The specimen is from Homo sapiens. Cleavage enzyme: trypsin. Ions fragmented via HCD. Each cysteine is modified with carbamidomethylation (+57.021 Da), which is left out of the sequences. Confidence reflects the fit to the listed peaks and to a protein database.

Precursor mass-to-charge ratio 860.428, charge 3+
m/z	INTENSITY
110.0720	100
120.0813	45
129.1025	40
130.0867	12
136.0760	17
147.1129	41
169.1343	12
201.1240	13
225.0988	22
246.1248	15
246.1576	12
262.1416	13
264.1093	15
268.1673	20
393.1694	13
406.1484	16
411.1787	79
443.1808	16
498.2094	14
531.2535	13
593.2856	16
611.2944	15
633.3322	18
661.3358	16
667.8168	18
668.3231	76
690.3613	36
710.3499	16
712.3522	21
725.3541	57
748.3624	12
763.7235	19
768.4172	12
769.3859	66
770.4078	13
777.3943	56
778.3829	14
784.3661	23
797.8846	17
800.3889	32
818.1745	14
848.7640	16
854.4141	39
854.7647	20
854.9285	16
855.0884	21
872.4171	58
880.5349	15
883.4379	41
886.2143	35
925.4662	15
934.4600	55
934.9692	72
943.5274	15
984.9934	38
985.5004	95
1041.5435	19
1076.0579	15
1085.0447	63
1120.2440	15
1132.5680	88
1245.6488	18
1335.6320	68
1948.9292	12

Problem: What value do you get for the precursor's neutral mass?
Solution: Neutral mass = 3 × (m/z − 1.00728) = 2578.262 Da.

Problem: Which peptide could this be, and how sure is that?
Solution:
1. SWHSLTPVSSDHLFLFGGFTTDK, probability 0.99

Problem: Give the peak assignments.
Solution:
110.0720  immonium H
120.0813  immonium F
129.1025  y1-18
130.0867  y1-17
147.1129  y1
201.1240  SL internal
225.0988  HS internal
246.1248  a2
262.1416  y2
393.1694  b3-18
411.1787  b3
498.2094  b4
593.2856  b5-18
611.2944  b5
667.8168  b12^2+
668.3231  y6
712.3522  b6
725.3541  y7
769.3859  y21^3+
784.3661  y14-17^2+
797.8846  b14^2+
854.4141  b15^2+
854.7647  p-17^3+
872.4171  y8
925.4662  y17-18^2+
934.4600  y17^2+
934.9692  y17^2+ isotope
984.9934  b18^2+
985.5004  y9
1041.5435  y19^2+
1076.0579  y20-18^2+
1085.0447  y20^2+
1132.5680  y10
1245.6488  y11